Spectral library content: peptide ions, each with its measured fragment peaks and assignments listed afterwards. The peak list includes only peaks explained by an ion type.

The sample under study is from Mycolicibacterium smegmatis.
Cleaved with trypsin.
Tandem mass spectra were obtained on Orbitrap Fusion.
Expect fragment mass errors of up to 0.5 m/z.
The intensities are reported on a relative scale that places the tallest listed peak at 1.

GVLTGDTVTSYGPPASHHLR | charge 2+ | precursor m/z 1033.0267
-----
129.16(0.20) a2
157.04(0.12) b2
175.13(0.38) y1
270.17(0.21) b3
288.23(0.22) y2
425.22(0.31) y3
525.21(0.10) b6-18
562.31(0.19) y4
626.30(0.30) b7-18
644.30(0.19) b7
649.31(0.23) y5
661.84(0.11) y12^2
711.29(0.10) y13^2
725.30(0.14) b8-18
817.50(0.17) y7
898.64(0.27) y17^2
914.51(0.92) y8
915.57(0.32) y8 iso1
954.87(0.19) y18^2
971.50(1.00) y9
972.53(0.46) y9 iso1
1024.21(0.19) p-18^2
1134.55(0.49) y10
1135.56(0.17) y10 iso1
1221.60(0.49) y11
1222.59(0.23) y11 iso1
1322.65(0.85) y12
1323.66(0.35) y12 iso1
-----
Est. probability: 99%

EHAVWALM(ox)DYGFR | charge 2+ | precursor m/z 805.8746
-----
120.24(0.24) imm. F
136.07(0.31) imm. Y
159.12(0.52) imm. W
175.12(0.60) y1
249.10(0.58) b2-18
267.13(0.82) b2
320.19(0.22) b3-18
338.12(1.00) b3
409.18(0.19) a4
542.23(0.47) y4
543.28(0.19) y4 iso1
988.48(0.17) y8
1174.54(0.27) y9
-----
Est. probability: 99%

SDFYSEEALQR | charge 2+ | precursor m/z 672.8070
-----
120.26(0.51) imm. F
136.06(0.70) imm. Y
175.13(0.42) y1 or a2
185.12(0.17) b2-18
203.10(0.21) b2
286.16(0.12) y2-17
303.18(0.14) y2
350.13(0.42) b3
416.22(0.09) y3
487.38(0.27) y4
513.23(0.14) b4
616.38(0.16) y5
745.39(0.28) y6
832.53(1.00) y7
833.40(0.12) y7 iso1
977.46(0.16) y8-18
995.41(0.38) y8
996.52(0.16) y8 iso1
-----
Est. probability: 99%